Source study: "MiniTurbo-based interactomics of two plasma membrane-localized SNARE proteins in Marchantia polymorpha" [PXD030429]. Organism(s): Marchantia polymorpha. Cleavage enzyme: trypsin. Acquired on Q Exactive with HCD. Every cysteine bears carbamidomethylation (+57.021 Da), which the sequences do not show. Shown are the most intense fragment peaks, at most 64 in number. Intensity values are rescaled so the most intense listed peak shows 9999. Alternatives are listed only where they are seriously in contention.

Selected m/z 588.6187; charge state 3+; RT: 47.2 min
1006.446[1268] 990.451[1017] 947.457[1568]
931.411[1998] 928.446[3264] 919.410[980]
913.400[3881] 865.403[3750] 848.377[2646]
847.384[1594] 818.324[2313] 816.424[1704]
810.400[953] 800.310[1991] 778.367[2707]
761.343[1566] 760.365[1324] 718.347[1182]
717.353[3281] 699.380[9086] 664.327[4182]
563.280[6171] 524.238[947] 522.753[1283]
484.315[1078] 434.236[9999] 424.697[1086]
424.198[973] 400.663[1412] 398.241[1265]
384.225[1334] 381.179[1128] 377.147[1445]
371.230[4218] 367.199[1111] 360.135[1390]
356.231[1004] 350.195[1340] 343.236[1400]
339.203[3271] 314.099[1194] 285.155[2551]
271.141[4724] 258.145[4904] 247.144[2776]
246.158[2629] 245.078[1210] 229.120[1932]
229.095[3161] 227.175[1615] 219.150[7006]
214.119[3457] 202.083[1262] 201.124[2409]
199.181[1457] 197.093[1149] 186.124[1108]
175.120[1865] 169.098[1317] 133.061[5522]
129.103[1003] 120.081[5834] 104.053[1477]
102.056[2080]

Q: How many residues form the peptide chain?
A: Its length is 17 residues.

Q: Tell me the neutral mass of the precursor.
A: Subtract 1.00728 from the m/z and multiply the result by 3: 1762.834 Da.

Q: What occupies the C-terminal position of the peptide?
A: Arginine, R.

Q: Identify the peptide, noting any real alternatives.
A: VNGLLDESASNTEGTTR [0.99]

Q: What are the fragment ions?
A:
- y4, 434.236
- y5, 563.280
- b3, 271.141
- y6, 664.327
- y8, 865.403
- b2, 214.119
- y7, 778.367
- y8-NH3, 848.377
- NGL internal, 285.155
- imm. E, 102.056
- y1, 175.120
- y8-H2O, 847.384
- y7-NH3, 761.343
- b4, 384.225
- y7-H2O, 760.365
- y10-NH3, 1006.446
- NGLL internal, 398.241
- b2-NH3, 197.093
- y7-NH3^2, 381.179
- b4-NH3, 367.199
- a2, 186.124
- a4, 356.231
- y9-NH3, 919.410
- y8-H2O^2, 424.198
- b8-H2O, 810.400

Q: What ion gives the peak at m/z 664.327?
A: It is y6 at m/z 664.327: the last 6 residues (TEGTTR), charge 1+.